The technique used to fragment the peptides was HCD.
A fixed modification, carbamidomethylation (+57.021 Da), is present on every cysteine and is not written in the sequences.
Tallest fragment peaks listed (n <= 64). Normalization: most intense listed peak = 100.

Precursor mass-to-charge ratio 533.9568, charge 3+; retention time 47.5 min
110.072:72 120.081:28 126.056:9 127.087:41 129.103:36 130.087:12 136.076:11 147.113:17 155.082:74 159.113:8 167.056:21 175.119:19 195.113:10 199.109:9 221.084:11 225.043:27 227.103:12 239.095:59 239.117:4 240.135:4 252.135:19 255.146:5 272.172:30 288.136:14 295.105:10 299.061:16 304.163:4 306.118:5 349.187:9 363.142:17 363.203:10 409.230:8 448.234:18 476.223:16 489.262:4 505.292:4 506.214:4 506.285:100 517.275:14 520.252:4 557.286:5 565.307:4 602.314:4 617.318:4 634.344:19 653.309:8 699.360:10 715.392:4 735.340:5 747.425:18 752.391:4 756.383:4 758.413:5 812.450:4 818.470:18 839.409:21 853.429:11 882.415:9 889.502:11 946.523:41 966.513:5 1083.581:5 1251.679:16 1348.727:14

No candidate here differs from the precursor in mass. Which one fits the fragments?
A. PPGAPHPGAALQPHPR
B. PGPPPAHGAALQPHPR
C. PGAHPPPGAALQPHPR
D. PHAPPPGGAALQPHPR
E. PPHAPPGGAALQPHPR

Select B (PGPPPAHGAALQPHPR). Matched b and y ions stand at 15 for A, 18 for B, 13 for C, 11 for D and 12 for E.

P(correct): 0.99
Annotated peaks:
mz,ion
506.285,y4
155.082,b2
110.072,imm H
127.087,a2
946.523,y9
272.172,y2
634.344,y5
175.119,y1
252.135,b3
747.425,y6
818.470,y7
1251.679,y12
517.275,b6
1348.727,y13
889.502,y8
853.429,b10
363.203,int PPPA
195.113,int PP
349.187,b4
409.230,y3
1083.581,y10
255.146,y2-NH3
557.286,int PPPAHG
966.513,b11
489.262,y4-NH3
617.318,y5-NH3